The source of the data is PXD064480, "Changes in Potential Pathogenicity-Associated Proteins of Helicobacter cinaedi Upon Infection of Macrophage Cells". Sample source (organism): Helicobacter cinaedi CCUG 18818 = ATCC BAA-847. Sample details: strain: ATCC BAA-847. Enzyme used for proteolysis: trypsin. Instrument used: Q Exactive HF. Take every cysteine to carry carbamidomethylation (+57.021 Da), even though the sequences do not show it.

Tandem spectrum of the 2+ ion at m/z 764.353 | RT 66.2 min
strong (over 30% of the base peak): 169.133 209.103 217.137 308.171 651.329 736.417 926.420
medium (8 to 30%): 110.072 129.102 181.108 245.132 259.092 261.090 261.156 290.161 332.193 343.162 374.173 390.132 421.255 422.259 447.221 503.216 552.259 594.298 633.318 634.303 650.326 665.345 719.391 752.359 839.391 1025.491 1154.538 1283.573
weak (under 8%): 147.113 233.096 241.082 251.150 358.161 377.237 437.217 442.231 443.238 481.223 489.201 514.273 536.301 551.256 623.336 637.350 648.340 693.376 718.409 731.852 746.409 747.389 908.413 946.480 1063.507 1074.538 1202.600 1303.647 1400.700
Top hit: IMEEVSSGTFDANK
Conf.: secure
Monoisotopic mass: 1526.6923 Da; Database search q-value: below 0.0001; Measured neutral mass: 1526.691 Da; Order not shown by the fragments: I1-M2, G8-F10
Fragment matches:
* 129.102 = y1-H2O
* 147.113 = y1
* 217.137 = a2
* 245.132 = b2
* 261.156 = y2
* 332.193 = y3
* 358.161 = int(EEV)
* 374.173 = b3
* 390.132 = int(MEE)
* 447.221 = y4
* 489.201 = int(MEEV)
* 503.216 = b4
* 752.359 = y7
* 839.391 = y8
* 908.413 = y9-H2O
* 926.420 = y9
* 1025.491 = y10
* 1154.538 = y11
* 1283.573 = y12
Likely co-fragmented peptide: KPTQQAFVYFGSR (2+), giving y8 946.480, y9 1074.538, y10 1202.600, y11 1303.647, y12 1400.700